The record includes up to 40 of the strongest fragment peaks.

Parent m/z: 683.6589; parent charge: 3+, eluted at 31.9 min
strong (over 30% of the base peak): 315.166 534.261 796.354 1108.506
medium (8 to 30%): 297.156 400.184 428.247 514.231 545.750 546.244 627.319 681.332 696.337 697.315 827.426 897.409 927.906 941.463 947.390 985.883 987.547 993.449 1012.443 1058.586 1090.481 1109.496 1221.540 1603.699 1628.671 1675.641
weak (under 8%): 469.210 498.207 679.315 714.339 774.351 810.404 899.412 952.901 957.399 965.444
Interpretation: VTNIGGDGLNPNTDFSQGSR
Confidence in the match: 90%
Formula: C84H133N27O33; Share of listed intensity explained: 68%; Protein: TonB-dependent outer membrane receptor ChvT (chvT, A0A0H3CCA6); Location: 345-364; Species: Caulobacter vibrioides; Measured neutral mass: 2047.955 Da; Order taken from the database: V1-N3, G5-G8, P11-N12, S16-R20
Fragment annotation:
297.156,b3-H2O+
315.166,b3+
400.184,int(DGLN)
428.247,b4+
534.261,y5+
545.750,y10-H2O++
546.244,y10-NH3++
681.332,y6+
696.337,b8-H2O+
697.315,b8-NH3+
714.339,b8+
774.351,y15-NH3++
796.354,y7+
810.404,b9-NH3+
827.426,b9+
897.409,y8+
941.463,b10+
993.449,y9-H2O+
1090.481,y10-H2O+
1108.506,y10+
1603.699,y16-H2O+

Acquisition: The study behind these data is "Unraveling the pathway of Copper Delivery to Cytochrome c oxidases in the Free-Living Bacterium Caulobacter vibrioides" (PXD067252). The sample is from Caulobacter vibrioides NA1000. Sample details: strain: NA1000; material: whole cells. The proteins had been digested by trypsin. The instrument in this experiment was timsTOF Pro.